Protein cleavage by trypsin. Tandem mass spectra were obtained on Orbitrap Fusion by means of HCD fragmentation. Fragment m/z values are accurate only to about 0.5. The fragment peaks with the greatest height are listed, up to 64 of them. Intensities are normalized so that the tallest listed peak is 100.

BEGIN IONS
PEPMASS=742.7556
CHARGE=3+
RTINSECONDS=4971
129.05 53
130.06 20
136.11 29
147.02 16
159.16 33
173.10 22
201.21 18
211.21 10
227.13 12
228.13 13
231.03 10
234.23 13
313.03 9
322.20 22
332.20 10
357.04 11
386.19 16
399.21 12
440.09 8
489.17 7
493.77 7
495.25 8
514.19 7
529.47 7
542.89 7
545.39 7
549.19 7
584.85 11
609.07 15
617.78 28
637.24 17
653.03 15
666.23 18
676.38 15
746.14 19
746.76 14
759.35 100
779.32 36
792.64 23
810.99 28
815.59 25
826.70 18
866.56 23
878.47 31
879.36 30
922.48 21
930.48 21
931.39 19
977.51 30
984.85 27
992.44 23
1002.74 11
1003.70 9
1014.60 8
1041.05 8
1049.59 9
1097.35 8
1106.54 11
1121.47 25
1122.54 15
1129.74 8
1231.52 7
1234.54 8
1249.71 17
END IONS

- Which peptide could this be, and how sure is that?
  RLEPLGIVVKELTGDMQLSK, probability 99%

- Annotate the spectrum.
  a1 or y1-H2O 129.05; y1 147.02; b3 399.21; b9^2 489.17; b16^3 584.85; b11^2 617.78; y18^3 653.03; b6 666.23; b7 779.32; b15^2 810.99; b8 878.47; y8 879.36; b9 977.51; y9 992.44; b19^2 1041.05; y10 1121.47; y10+i 1122.54; y11-H2O 1231.52; b11 1234.54; y11 1249.71

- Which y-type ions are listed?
  y1, y8, y9, y10, y11 and y18.

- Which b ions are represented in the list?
  b3, b6, b7, b8, b9, b11, b15, b16 and b19.